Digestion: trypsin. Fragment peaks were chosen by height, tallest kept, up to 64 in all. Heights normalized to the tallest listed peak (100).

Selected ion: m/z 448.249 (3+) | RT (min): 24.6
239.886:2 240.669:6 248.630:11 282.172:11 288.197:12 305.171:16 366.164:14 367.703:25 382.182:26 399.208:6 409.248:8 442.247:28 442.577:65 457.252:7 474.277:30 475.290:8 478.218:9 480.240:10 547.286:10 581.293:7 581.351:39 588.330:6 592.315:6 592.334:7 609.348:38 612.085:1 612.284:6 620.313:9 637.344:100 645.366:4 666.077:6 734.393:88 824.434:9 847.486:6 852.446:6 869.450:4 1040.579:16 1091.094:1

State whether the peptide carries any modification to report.
No.

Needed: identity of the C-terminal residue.
Arginine (R).

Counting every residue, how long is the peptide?
10 amino acid residues.

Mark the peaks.
y4+ at 637.344, y5+ at 734.393, precursor-NH3+++ at 442.577, a5+ at 581.351, b5+ at 609.348, y3+ at 474.277, precursor-H2O+++ at 442.247, b3-NH3+ at 382.182, y5++ at 367.703, b5++ at 305.171, y2+ at 288.197, b4++ at 248.630, y4-NH3+ at 620.313, y3-NH3+ at 457.252, b3+ at 399.208, b5-NH3+ at 592.315, y6+ at 847.486, b7-NH3+ at 852.446, b7+ at 869.450

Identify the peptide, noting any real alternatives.
1) QNRPIPYWIR	almost certain, 99%